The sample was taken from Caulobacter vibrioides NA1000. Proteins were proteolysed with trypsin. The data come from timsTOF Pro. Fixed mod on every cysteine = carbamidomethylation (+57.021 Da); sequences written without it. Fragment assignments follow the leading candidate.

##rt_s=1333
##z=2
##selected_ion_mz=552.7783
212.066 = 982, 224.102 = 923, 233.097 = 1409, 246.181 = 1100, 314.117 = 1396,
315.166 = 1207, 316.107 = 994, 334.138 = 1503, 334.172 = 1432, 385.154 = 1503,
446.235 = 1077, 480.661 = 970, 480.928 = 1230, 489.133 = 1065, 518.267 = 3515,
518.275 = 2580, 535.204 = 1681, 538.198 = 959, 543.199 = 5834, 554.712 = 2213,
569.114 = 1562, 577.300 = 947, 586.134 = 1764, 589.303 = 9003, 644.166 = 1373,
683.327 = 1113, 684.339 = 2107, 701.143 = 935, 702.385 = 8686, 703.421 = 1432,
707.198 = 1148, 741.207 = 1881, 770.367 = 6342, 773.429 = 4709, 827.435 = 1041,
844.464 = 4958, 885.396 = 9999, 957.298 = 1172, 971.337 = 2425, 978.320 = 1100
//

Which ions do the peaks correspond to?
y5 518.267, y6 589.303, y7 702.385, y8 773.429, y9 844.464, y9-NH3 827.435, b3-H2O 314.117, b4-H2O 385.154, a2 233.097

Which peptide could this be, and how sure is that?
EMAALAAQSGR, near certain